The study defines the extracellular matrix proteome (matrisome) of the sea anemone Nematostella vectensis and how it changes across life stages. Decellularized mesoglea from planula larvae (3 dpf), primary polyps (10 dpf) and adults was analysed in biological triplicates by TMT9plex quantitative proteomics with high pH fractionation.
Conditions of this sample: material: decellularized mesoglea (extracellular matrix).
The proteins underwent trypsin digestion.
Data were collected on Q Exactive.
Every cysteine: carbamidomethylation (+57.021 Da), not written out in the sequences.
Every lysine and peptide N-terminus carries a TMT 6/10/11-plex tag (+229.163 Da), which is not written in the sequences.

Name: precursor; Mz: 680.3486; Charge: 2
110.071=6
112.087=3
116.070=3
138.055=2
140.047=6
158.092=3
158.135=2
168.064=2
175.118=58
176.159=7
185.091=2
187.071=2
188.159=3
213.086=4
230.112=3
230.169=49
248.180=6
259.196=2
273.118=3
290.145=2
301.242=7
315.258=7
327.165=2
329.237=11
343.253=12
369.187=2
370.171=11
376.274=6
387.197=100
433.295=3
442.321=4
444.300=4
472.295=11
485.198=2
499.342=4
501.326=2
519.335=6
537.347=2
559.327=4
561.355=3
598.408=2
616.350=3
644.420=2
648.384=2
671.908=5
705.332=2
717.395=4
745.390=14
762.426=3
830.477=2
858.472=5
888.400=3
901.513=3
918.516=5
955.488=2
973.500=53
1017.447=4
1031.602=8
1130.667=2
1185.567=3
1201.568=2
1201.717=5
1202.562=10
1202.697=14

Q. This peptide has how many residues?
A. 10 residues long.

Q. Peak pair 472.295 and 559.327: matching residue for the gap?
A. The gap amounts to 87.032; the matching residue is serine (S) at residue mass 87.032.

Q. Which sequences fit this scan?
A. IESGELDPDR (99%)

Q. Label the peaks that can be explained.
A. 112.087 is imm. R-NH3; 158.092 is y1-NH3; 175.118 is y1; 185.091 is internal-DP-CO; 187.071 is internal-GE; 213.086 is internal-DP; 230.169 is cleaved tag; 273.118 is y2-NH3; 290.145 is y2; 315.258 is a1; 343.253 is b1; 369.187 is y3-H2O; 370.171 is y3-NH3; 387.197 is y3; 444.300 is a2; 472.295 is b2; 485.198 is y4-NH3; 559.327 is b3; 616.350 is b4; 717.395 is a5; 745.390 is b5; 830.477 is a6; 858.472 is b6; 888.400 is y8; 955.488 is b7-H2O; 973.500 is b7; 1017.447 is y9

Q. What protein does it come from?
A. small monomeric GTPase (NEMVEDRAFT_v1g236786, A7RZT6), residues 173 to 182.

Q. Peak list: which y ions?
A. y1, y2, y3, y8 and y9.